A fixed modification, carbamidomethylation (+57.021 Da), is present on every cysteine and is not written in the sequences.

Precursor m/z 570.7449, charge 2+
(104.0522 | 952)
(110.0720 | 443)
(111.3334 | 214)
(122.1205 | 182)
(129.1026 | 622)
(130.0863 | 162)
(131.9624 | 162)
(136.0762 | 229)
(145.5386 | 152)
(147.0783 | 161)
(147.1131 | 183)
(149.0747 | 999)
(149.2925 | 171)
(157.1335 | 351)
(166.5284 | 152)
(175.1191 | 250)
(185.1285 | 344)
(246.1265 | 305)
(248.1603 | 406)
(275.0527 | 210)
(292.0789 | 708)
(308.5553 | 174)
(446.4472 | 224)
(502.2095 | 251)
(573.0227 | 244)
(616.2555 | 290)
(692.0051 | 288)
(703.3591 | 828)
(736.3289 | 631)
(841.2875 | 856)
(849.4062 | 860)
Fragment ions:
104.05  Imm-M
129.10  y1-H2O
130.09  y1-NH3
147.11  y1
248.16  y2
292.08  b2
736.33  y6
849.41  y7
Candidate: MCLNCDVTK - 98%
Modifications: only the fixed ones | Molecular formula: C44H77N13O16S3 | Mass error: -1.8 ppm | Bond coverage: 4 of 8 | Neutral mass: 1139.475 Da

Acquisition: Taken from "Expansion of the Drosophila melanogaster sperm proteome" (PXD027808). This sample is of Drosophila melanogaster origin. Protease: trypsin. The spectra were recorded on Q Exactive.